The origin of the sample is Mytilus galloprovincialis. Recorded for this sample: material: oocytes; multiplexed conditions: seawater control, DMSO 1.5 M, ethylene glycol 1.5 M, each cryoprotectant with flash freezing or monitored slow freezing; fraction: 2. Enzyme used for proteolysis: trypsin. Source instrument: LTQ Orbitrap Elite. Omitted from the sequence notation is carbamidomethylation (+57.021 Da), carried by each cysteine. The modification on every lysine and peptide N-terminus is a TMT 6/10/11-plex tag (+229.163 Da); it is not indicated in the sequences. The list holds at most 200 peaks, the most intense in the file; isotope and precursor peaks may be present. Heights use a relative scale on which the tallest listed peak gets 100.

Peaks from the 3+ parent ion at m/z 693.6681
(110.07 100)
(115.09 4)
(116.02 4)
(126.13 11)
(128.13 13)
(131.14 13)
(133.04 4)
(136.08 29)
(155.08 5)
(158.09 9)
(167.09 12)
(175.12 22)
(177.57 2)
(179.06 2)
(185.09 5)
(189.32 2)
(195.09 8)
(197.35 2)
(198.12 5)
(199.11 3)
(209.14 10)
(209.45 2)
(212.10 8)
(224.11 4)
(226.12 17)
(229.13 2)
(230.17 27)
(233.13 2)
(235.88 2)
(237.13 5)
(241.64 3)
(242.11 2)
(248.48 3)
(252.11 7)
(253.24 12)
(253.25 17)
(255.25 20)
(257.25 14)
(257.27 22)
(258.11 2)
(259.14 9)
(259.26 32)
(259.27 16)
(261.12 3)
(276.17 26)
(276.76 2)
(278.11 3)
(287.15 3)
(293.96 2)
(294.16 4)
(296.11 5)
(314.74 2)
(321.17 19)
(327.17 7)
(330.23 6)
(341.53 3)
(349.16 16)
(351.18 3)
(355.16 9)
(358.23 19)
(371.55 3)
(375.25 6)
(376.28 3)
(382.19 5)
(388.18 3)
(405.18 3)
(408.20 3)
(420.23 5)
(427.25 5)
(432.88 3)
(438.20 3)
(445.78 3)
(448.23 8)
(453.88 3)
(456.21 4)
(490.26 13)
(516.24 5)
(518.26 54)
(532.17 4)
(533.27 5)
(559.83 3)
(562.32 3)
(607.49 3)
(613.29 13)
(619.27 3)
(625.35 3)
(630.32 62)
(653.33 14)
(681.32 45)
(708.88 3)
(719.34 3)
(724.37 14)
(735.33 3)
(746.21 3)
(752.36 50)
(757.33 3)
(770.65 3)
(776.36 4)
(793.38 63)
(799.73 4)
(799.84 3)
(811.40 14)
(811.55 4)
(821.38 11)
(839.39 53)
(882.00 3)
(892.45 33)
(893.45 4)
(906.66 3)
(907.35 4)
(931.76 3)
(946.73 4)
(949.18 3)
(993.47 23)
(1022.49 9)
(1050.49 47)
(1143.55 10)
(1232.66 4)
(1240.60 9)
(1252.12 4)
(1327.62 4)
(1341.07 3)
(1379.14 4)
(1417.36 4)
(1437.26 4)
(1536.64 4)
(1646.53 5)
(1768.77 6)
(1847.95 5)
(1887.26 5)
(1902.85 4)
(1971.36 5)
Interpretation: QCYASPGGHVYPQETR, near certain, 99%
Mods: only the fixed ones; Molecular formula: C87[13C]4H136N25[15N]O28S; Precursor mass error: -0.9 ppm; From protein: Thioredoxin peroxidase (MGAL_10B074677, A0A8B6GQK5); Organism: Mytilus galloprovincialis
Fragment ions: y1 (175.12); y2 (276.17); y4 (533.27); y5 (630.32); y6 (793.38); y7 (892.45); y10 (1143.55); y11 (1240.60); b1 (358.23); b2 (518.26); b3 (681.32); b4 (752.36); b5 (839.39); b7 (993.47); b8 (1050.49); y1-NH3 (158.09); y2-NH3 (259.14); y3-NH3 (388.18); y4-NH3 (516.24); y5-NH3 (613.29); y6-NH3 (776.36); b4-NH3 (735.33); b5-H2O (821.38); a1 (330.23); a2 (490.26); a3 (653.33); a4 (724.37); a5 (811.40); a8 (1022.49); PG internal (155.08); GH-CO internal (167.09); SP internal (185.09); GH internal (195.09); PQ-CO internal (198.12); HV-CO internal (209.14); PGG internal (212.10); PQ internal (226.12); YP-CO internal (233.13); HV internal (237.13); SPG internal (242.11); GGH internal (252.11); QE internal (258.11); YP internal (261.12); GHV internal (294.16); PGGH internal (349.16); GGHV internal (351.18); PQE internal (355.16); PGGHV internal (448.23); PQET internal (456.21); imm. H (110.07); imm. C(cam) (133.04); imm. Y (136.08); tag ion (230.17); reporter (126.13); reporter (128.13); reporter (131.14); y7 M+1 (893.45)